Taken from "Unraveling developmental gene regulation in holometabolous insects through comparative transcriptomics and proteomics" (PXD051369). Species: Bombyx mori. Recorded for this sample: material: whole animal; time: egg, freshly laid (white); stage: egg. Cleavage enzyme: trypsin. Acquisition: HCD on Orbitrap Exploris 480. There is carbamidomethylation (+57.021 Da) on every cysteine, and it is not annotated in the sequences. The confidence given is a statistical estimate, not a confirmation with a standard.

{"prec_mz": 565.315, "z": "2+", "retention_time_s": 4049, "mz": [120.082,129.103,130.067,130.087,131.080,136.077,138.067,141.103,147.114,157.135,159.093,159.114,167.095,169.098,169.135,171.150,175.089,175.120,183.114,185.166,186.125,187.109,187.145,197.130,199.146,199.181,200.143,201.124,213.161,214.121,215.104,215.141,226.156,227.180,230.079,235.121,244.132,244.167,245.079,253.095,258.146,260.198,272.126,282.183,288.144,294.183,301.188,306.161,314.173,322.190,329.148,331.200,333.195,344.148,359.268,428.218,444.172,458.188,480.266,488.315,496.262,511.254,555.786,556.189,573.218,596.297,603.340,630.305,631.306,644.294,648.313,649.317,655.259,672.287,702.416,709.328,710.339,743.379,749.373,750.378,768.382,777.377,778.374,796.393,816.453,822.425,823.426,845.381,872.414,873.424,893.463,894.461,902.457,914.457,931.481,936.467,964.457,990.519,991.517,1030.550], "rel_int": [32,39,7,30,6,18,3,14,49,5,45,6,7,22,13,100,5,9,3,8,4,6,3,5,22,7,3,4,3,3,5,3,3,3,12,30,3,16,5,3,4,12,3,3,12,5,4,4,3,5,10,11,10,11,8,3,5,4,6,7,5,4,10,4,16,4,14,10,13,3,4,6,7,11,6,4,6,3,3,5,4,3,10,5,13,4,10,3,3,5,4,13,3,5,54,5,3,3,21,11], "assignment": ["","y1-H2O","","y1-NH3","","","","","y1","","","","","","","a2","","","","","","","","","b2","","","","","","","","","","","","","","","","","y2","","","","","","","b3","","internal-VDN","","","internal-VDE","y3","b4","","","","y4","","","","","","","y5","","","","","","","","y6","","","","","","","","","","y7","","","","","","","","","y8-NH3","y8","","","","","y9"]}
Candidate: VVDNVDEVLK, probable, 90%
Elemental formula: C49H84N12O18; Share of listed intensity explained: 39%
Probable co-eluting peptide: HPALNDFWK [z=2] - b2 235.121, b3 306.161, y2 333.195, y3 480.266, b6 648.313, y6 822.425, y7 893.463, y8 990.519